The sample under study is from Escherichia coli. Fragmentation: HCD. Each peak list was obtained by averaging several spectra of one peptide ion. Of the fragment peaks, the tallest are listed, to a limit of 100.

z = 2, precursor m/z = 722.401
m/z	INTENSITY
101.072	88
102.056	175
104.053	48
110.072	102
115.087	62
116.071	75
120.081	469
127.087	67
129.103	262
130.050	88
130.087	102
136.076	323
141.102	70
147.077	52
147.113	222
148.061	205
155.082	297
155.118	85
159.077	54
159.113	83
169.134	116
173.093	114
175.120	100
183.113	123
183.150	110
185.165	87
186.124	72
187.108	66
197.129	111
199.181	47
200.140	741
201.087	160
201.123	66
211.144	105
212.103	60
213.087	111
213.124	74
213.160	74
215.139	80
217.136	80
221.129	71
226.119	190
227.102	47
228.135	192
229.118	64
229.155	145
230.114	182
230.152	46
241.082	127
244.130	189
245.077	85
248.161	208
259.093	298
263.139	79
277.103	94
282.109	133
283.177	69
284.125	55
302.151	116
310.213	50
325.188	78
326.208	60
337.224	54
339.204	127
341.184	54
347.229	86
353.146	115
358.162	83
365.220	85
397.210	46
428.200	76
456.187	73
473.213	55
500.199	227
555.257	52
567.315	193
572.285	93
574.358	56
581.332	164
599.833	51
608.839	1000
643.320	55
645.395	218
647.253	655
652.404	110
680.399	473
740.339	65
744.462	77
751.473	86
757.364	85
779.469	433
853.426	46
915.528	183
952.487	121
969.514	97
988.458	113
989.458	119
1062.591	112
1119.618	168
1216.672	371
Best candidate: NIPGFGNVANIVTK
Estimated confidence: 0.99
Intensity explained: 35% | Bond coverage: 10 of 13 | Residues the ladder does not order: N1-I2, G6-N7, N10-I11
Peak labels: 120.08 is imm F, 129.10 is y(1)-H2O, 130.09 is y(1)-NH3, 147.11 is y(1), 200.14 is a(2), 228.14 is b(2), 230.15 is y(2)-H2O, 248.16 is y(2), 302.15 is internal PGF, 325.19 is b(3), 347.23 is y(3), 473.21 is internal PGFGN, 572.29 is internal PGFGNV, 574.36 is y(5), 599.83 is y(12)-H2O^2, 608.84 is y(12)^2, 645.40 is y(6), 744.46 is y(7), 853.43 is b(9)-NH3, 915.53 is y(9), 1062.59 is y(10), 1119.62 is y(11), 1216.67 is y(12)